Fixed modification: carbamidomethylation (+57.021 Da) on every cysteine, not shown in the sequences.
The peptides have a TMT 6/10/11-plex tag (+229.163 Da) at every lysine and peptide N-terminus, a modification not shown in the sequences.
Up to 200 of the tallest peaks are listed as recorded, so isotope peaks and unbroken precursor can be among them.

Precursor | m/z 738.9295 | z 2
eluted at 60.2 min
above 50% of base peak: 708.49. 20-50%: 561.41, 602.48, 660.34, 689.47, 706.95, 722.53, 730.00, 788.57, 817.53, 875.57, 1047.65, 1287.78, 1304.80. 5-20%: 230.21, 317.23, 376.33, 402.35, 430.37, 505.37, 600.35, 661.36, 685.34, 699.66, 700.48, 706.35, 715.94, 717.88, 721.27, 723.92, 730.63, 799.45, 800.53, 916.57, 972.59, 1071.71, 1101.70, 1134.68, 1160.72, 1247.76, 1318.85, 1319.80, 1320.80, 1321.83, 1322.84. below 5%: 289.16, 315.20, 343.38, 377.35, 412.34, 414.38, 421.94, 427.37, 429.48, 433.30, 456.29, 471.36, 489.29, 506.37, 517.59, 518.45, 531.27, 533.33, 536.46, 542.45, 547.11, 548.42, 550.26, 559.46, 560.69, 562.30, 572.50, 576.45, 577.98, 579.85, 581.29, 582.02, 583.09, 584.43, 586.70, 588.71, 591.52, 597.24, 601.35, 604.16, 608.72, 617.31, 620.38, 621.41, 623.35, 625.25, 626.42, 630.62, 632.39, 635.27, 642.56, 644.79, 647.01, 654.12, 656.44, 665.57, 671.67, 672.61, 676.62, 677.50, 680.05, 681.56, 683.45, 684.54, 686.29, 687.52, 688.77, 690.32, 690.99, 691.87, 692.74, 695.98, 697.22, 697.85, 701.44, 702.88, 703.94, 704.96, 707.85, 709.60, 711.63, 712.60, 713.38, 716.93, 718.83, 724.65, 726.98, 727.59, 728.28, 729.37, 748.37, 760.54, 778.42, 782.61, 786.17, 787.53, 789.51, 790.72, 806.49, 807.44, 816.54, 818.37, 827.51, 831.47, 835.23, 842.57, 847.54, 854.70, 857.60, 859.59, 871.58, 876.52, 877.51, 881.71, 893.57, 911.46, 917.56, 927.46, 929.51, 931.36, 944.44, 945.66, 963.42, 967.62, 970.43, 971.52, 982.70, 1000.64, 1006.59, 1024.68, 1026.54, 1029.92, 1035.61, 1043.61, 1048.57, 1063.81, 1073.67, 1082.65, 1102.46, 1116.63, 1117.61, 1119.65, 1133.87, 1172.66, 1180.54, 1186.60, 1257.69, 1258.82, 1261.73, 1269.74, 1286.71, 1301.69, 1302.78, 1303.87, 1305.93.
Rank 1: SIMVQSPEK (almost certain, 99%)
Modified residues: only the fixed ones | Monoisotopic mass: 1475.8423 Da | Precursor error: +1.4 ppm | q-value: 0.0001 | Precursor neutral mass: 1475.844 Da | Residues the ladder does not order: none
Fragment annotation: 317.23 (b_1+) | 376.33 (y_1+) | 377.35 (y_1+ iso1) | 402.35 (a_2+) | 430.37 (b_2+) | 505.37 (y_2+) | 506.37 (y_2+ iso1) | 533.33 (a_3+) | 561.41 (b_3+) | 562.30 (b_3+ iso1) | 602.48 (y_3+) | 660.34 (b_4+) | 661.36 (b_4+ iso1) | 689.47 (y_4+) | 690.32 (y_4+ iso1) | 730.00 (parent-H2O++) | 760.54 (a_5+) | 788.57 (b_5+) | 789.51 (b_5+ iso1) | 799.45 (y_5-H2O+) | 800.53 (y_5-NH3+) | 817.53 (y_5+) | 818.37 (y_5+ iso1) | 847.54 (a_6+) | 857.60 (b_6-H2O+) | 875.57 (b_6+) | 876.52 (b_6+ iso1) | 916.57 (y_6+) | 917.56 (y_6+ iso1) | 972.59 (b_7+) | 1047.65 (y_7+) | 1048.57 (y_7+ iso1) | 1073.67 (a_8+) | 1101.70 (b_8+) | 1160.72 (y_8+)

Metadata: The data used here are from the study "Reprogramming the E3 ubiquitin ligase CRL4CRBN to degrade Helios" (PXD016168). The sample originates from Homo sapiens. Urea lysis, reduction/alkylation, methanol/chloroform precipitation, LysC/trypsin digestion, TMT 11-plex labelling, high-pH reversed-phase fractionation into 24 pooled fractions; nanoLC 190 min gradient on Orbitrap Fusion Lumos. Experimental condition: run type: fraction series; strain: Jurkat; material: cells; health: T-cell acute lymphoblastic leukemia cell line; time: 4 hours; tmt channels: vehicle (DMSO) x3, ALV1 1 µM, ALV2 1 µM; fraction: 17. Proteolysis: trypsin. Run on Orbitrap Fusion Lumos, fragmented with CID. Fragment masses are of low resolution, good to about 0.5 m/z.